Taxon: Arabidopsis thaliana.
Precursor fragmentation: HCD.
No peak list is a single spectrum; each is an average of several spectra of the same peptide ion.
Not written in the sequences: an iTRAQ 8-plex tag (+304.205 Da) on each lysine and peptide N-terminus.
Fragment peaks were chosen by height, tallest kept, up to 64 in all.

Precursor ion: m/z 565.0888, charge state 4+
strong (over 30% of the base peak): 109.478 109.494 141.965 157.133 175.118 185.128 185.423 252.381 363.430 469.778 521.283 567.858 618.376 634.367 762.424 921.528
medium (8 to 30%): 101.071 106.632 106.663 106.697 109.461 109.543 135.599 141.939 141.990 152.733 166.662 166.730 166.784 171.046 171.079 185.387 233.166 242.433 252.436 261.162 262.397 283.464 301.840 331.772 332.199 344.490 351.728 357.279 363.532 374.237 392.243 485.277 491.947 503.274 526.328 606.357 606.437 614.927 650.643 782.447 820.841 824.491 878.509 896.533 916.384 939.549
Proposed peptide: SELQFLALLPSLRPNVR (very high)
Matched intensity: 33%
Cleavages seen: 8 of 16
Order taken from the database: F5-L6, A7-L9, P10-R13, P14-V16
Assigned peaks: 175.12 = y1 | 485.28 = y4 | 469.78 = y8++ | 618.38 = y11++ | 392.24 = b1 | 521.28 = b2 | 634.37 = b3 | 762.42 = b4 | 921.53 = y8-NH3 | 503.27 = b2-H2O | 878.51 = b13-NH3++ | 332.20 = int. FLA | 101.07 = imm Q